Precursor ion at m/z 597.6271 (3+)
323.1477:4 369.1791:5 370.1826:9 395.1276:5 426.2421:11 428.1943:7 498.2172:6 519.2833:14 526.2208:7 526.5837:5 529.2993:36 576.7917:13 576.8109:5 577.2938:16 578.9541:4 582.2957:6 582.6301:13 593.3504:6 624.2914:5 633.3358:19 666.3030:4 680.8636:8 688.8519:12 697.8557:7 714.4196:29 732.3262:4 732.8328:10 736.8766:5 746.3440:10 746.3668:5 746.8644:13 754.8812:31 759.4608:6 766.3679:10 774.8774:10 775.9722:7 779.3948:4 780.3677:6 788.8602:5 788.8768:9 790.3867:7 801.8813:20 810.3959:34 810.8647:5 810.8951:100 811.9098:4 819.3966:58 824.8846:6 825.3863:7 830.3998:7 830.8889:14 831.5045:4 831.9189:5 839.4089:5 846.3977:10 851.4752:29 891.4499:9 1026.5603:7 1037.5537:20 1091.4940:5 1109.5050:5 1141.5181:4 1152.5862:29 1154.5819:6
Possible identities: unidentified
Neutral mass: 1789.859 Da

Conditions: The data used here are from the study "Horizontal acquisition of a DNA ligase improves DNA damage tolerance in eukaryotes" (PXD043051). Sampled organism(s): Adineta vaga. Sample details: material: whole animal soluble protein extract. enzyme=trypsin. The mass spectrometer was timsTOF Pro.